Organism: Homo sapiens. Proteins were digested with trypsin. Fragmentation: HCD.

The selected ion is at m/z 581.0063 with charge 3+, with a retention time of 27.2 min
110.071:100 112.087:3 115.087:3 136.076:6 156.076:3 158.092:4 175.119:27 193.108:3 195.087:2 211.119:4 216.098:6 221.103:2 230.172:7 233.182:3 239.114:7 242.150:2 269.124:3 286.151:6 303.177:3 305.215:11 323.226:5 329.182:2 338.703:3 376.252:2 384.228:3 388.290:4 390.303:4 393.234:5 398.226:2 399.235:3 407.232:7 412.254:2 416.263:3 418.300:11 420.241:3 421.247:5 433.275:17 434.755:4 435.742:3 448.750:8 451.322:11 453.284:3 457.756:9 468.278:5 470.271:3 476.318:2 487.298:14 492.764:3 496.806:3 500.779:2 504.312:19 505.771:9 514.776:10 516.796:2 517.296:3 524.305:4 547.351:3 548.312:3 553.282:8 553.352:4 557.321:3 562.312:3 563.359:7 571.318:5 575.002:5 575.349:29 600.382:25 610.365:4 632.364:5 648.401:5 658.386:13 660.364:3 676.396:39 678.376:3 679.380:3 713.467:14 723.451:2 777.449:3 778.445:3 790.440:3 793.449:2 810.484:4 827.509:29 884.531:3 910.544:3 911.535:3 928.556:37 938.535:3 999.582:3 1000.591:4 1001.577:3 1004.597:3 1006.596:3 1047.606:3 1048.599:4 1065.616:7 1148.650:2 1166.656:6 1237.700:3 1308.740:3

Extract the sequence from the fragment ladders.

With m/z 581.0063 and charge 3+, the precursor has a neutral mass of 1739.997 Da.

From the C-terminus, the y series, with water plus one proton (19.018) as its origin:
y1 175.119: +156.101 = R
y2 303.177: +128.058 = Q
y3 416.263: +113.086 = L/I
y4 487.298: +71.035 = A
y5 600.382: +113.084 = L/I
y6 713.467: +113.085 = L/I
y7 827.509: +114.042 = N
y8 928.556: +101.047 = T
y9 1065.616: +137.060 = H
y10 1166.656: +101.040 = T
y11 1237.700: +71.044 = A
y12 1308.740: +71.040 = A
Step from the final y ion to the whole peptide (MH+): 432.26 = Q with the terminal +304.21

Reading from the N-terminal end, the b series starts at a proton (1.007):
b1 433.275: +432.268 = Q with the terminal +304.21
b2 504.312: +71.037 = A
b3 575.349: +71.037 = A
b4 676.396: +101.047 = T

So the match is [+304.2071]-QAATHTNIIALQR, and its mass works out to 1739.997 Da. Note that the steps do not separate L from I.

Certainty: near certain, 99%
Assignments: 175.119 [y1], 303.177 [y2], 416.263 [y3], 487.298 [y4], 600.382 [y5], 713.467 [y6], 827.509 [y7], 928.556 [y8], 1065.616 [y9], 1166.656 [y10], 1237.700 [y11], 1308.740 [y12], 433.275 [b1], 504.312 [b2], 575.349 [b3], 676.396 [b4], 407.232 [b5^2], 457.756 [b6^2], 514.776 [b7^2], 571.318 [b8^2], 158.092 [y1-NH3], 286.151 [y2-NH3], 399.235 [y3-NH3], 470.271 [y4-NH3], 810.484 [y7-NH3], 910.544 [y8-H2O], 911.535 [y8-NH3], 1047.606 [y9-H2O], 1048.599 [y9-NH3], 524.305 [y9-H2O^2], 1148.650 [y10-H2O], 658.386 [b4-H2O], 398.226 [b5-H2O^2], 448.750 [b6-H2O^2], 505.771 [b7-H2O^2], 562.312 [b8-H2O^2], 476.318 [a2], 547.351 [a3], 648.401 [a4], 575.002 [prec-H2O^3], 211.119 [TH-CO internal], 216.098 [TN internal], 221.103 [TH-H2O internal], 239.114 [TH internal], 242.150 [LQ internal], 329.182 [TNI internal], 412.254 [NIIA internal], 110.071 [imm. H], 112.087 [imm. R-NH3], 305.215 [tag ion]